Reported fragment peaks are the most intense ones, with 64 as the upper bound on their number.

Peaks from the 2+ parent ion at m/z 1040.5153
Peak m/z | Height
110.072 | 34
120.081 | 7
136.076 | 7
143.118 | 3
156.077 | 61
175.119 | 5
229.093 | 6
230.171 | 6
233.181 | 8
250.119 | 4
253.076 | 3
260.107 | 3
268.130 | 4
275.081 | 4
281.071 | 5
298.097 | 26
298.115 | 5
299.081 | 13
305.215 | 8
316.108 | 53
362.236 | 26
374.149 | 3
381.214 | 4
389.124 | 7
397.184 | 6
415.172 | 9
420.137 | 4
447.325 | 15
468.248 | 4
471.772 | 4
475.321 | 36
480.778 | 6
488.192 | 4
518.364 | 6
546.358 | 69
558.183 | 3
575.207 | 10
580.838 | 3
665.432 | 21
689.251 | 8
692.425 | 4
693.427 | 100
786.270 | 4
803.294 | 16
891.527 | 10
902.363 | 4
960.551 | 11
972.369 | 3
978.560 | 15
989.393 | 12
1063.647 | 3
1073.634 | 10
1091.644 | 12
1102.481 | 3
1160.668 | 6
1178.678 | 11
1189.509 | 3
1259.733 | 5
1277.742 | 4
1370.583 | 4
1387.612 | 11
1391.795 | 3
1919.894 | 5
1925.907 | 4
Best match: (tmtpro)-GIAFPTSISVNNC(cam)VC(cam)H (prob. 0.99)
Modifications: a TMTpro tag on the N-terminus, carbamidomethylation on C13 and carbamidomethylation on C15; Formula: C83[13C]7H143N23[15N]2O27S2; Theoretical neutral mass: 2079.0202 Da; Precursor error: -2.0 ppm; Share of listed intensity explained: 86%; Taxon: Homo sapiens; Measured neutral mass: 2079.016 Da; Residues the ladder does not order: P5-T6
Interpreted peaks: imm(H) 110.072; imm(F) 120.081; y1 156.077; int. NN 229.093; int. C(cam)V 260.107; int. NC(cam) 275.081; y2-H2O 298.097; tag ion 305.215; y2 316.108; b1 362.236; int. NC(cam)V 374.149; int. NNC(cam) 389.124; y3 415.172; int. C(cam)VC(cam) 420.137; a2 447.325; b2 475.321; int. VNNC(cam) 488.192; a3 518.364; b3 546.358; y4 575.207; a4 665.432; y5 689.251; b4 693.427; y6-NH3 786.270; y6 803.294; b6 891.527; y7 902.363; b7-H2O 960.551; y8-NH3 972.369; b7 978.560; y8 989.393; a8 1063.647; b8-H2O 1073.634; b8 1091.644; y9 1102.481; b9-H2O 1160.668; b9 1178.678; y10 1189.509; b10-H2O 1259.733; b10 1277.742; y12-NH3 1370.583; y12 1387.612; b11 1391.795

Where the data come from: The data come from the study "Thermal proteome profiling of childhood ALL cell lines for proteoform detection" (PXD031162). In terms of species, the sample is from Homo sapiens. Peptides were produced with trypsin as the protease. Recorded with HCD fragmentation (instrument: Q Exactive HF).